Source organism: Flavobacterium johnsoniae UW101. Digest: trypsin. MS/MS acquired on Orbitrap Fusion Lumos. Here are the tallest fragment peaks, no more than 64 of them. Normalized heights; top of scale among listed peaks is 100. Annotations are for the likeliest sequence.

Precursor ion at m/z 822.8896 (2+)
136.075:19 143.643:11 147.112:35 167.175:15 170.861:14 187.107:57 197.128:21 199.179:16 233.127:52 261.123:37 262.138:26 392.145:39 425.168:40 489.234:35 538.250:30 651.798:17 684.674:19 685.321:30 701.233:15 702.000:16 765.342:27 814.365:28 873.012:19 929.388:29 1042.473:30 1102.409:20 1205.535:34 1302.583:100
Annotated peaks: 147.112 (y(1)), 262.138 (y(2)), 425.168 (y(3)), 538.250 (y(4)), 685.321 (y(5)), 814.365 (y(6)), 929.388 (y(7)), 1042.473 (y(8)), 1205.535 (y(9)), 1302.583 (y(10)), 651.798 (y(10)^2), 187.107 (a(2)), 233.127 (int(PY-28)), 261.123 (int(PY)), 392.145 (int(DEF)), 489.234 (int(PYLD)), 765.342 (int(PYLDEF)), 136.075 (imm. Y)
Best match: DVKPYLDEFLM[+31.9898]DK
Match confidence: 90%
Precursor mass error: -6.5 ppm; Matched intensity: 80%